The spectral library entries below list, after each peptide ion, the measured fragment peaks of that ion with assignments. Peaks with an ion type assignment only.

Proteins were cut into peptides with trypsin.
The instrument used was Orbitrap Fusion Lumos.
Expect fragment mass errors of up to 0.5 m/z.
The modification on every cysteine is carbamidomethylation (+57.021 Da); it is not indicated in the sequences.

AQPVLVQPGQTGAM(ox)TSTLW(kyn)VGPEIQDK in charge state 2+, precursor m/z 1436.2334
183.06	8	b2-NH3
200.17	29	b2
262.11	6	y2
297.17	14	b3
368.20	17	a4
372.33	8	y3-H2O
379.31	6	b4-NH3
390.25	26	y3
396.27	30	b4
491.38	7	b5-H2O
492.43	9	b5-NH3
503.29	19	y4
509.31	46	b5
510.31	6	b5 iso1
580.42	10	a6
591.33	7	b6-NH3
608.40	51	b6
719.40	8	b7-NH3
729.45	24	y6
736.51	17	b7
786.43	100	y7
787.45	10	y7 iso1
885.63	32	y8
1058.53	9	y9-NH3
1068.60	16	y20 2+
1075.60	23	y9
1188.62	7	y10
Confidence in the match: highly likely

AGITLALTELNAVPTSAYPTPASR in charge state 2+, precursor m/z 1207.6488
129.13	10	b2
175.17	13	y1
262.11	6	y2
325.21	14	b4-H2O
343.22	11	b4
413.26	8	y4-NH3
428.35	14	a5
430.26	27	y4
438.45	13	b5-H2O
456.25	15	b5
499.43	12	a6
509.38	17	b6-H2O
527.40	26	b6
528.37	6	b6 iso1
610.48	8	y6-H2O
622.33	7	b7-H2O
628.34	39	y6
629.40	7	y6 iso1
640.50	12	b7
713.50	8	a8
723.47	13	b8-H2O
724.37	5	b8-H2O iso1
791.44	14	y7
792.47	5	y7 iso1
852.56	15	b9-H2O
862.46	7	y8
870.57	8	b9
949.58	9	y9
983.71	12	b10
1147.61	100	y11
1148.55	26	y11 iso1
1168.73	8	b12
1246.70	10	y12
1317.61	7	y13
1431.72	6	y14
Confidence in the match: almost certain

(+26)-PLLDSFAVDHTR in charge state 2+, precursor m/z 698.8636
110.10	13	imm(H)
120.13	8	imm(F)
124.22	10	b1
175.11	25	y1
209.26	69	a2
237.31	42	b2
258.23	6	y2-H2O
276.25	9	y2
322.28	13	a3
350.33	22	b3
395.24	8	y3-H2O
413.27	100	y3
414.22	6	y3 iso1
465.28	37	b4
466.29	10	b4 iso1
528.35	16	y4
552.35	18	b5
561.26	7	b10 2+
627.44	17	y5
671.45	9	a6
681.43	20	b6-H2O
682.38	8	b6-H2O iso1
690.12	53	p-H2O 2+
770.41	19	b7
845.48	17	y7
869.61	10	b8
932.48	36	y8
933.34	7	y8 iso1
984.54	35	b9
1047.50	42	y9
1160.64	32	y10
1273.81	10	y11
Confidence in the match: highly likely